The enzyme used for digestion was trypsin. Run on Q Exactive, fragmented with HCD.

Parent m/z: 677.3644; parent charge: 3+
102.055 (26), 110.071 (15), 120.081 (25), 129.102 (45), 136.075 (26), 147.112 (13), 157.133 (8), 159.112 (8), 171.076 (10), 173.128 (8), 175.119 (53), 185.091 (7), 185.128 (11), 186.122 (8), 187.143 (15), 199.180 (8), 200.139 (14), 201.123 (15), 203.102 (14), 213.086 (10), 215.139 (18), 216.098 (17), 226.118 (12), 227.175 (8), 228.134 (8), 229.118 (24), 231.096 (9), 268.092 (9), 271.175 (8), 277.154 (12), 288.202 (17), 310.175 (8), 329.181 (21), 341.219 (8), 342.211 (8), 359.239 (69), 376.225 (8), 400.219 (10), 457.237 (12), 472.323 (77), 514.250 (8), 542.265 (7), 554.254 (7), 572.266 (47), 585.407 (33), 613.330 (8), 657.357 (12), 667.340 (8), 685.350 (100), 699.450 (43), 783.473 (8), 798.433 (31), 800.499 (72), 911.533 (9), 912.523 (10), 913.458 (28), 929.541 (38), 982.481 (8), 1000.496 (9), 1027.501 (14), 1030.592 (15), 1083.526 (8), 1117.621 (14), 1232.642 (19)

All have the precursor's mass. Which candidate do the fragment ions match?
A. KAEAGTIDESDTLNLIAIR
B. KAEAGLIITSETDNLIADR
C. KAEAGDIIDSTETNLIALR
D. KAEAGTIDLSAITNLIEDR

KAEAGDIIDSTETNLIALR (C). Matched fragment ions of the b and y series: 10 for A, 6 for B, 20 for C and 5 for D.

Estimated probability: 99%
Annotation: 685.350 b7+, 472.323 y4+, 800.499 y7+, 359.239 y3+, 175.119 y1+, 572.266 b6+, 699.450 y6+, 929.541 y8+, 585.407 y5+, 798.433 b8+, 913.458 b9+, 102.055 immonium E, 229.118 int. DI, 329.181 b3+, 1232.642 y11+, 216.098 int. TN, 288.202 y2+, 201.123 int. DI-CO, 1030.592 y9+, 1117.621 y10+, 203.102 int. TE-CO, 200.139 b2+, 457.237 b5+, 657.357 a7+, 185.128 int. IA, 213.086 int. TE-H2O, 400.219 b4+, 1000.496 b10+, 231.096 int. TE, 911.533 y8-H2O+, 342.211 y3-NH3+, 228.134 int. NL, 271.175 y2-NH3+, 982.481 b10-H2O+, 157.133 int. IA-CO, 199.180 int. II-CO, 1083.526 b11-H2O+, 667.340 b7-H2O+, 227.175 int. II, 341.219 int. NLI, 783.473 y7-NH3+, 554.254 b6-H2O+, 542.265 b11-H2O++